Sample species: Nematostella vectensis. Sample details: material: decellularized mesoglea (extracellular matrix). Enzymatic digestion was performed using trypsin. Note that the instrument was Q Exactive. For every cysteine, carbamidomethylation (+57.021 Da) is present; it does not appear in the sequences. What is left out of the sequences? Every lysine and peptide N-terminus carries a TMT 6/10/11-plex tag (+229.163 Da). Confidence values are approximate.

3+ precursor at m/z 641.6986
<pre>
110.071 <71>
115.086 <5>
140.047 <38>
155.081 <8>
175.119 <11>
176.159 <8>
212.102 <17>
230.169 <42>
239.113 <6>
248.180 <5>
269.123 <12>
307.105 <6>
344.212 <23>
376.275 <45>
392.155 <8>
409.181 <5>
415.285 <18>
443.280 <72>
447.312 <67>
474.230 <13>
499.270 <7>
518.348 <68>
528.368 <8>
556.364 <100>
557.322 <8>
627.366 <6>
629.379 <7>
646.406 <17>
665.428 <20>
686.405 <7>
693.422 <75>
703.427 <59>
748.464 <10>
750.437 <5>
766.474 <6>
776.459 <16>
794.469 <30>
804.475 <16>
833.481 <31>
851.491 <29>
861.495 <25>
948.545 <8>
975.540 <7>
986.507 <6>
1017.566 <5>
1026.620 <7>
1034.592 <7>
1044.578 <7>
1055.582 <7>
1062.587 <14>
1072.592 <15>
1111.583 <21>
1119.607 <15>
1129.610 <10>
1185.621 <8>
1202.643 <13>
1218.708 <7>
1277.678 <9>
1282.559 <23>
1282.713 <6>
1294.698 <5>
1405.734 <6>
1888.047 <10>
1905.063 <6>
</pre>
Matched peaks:
imm H	110.071
internal GP	155.081
internal PN	212.102
intact tag	230.169
internal HT	239.113
internal GPN	269.123
b(1)	344.212
y(1)	376.275
a(2)	415.285
b(2)	443.280
y(2)	447.312
y(3)	518.348
a(3)	528.368
b(3)	556.364
y(4)-NH3	629.379
y(4)	646.406
a(4)	665.428
y(5)-NH3	686.405
b(4)	693.422
y(5)	703.427
a(5)	766.474
b(5)-H2O	776.459
b(5)	794.469
y(6)	804.475
b(6)-H2O	833.481
b(6)	851.491
y(7)	861.495
b(7)	948.545
y(8)	975.540
a(8)	1034.592
b(8)-H2O	1044.578
b(8)	1062.587
y(9)	1072.592
b(9)	1119.607
y(10)	1129.610
b(10)-H2O	1202.643
b(11)	1277.678
b(12)	1405.734
Interpretation: NVIHTGPNGTGQAAK, 99%
PTMs: only the fixed ones
Formula: C77[13C]8H141N23[15N]2O25
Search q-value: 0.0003
Organism: Nematostella vectensis
Measured neutral mass: 1922.074 Da
Order not fixed by the main ion series: none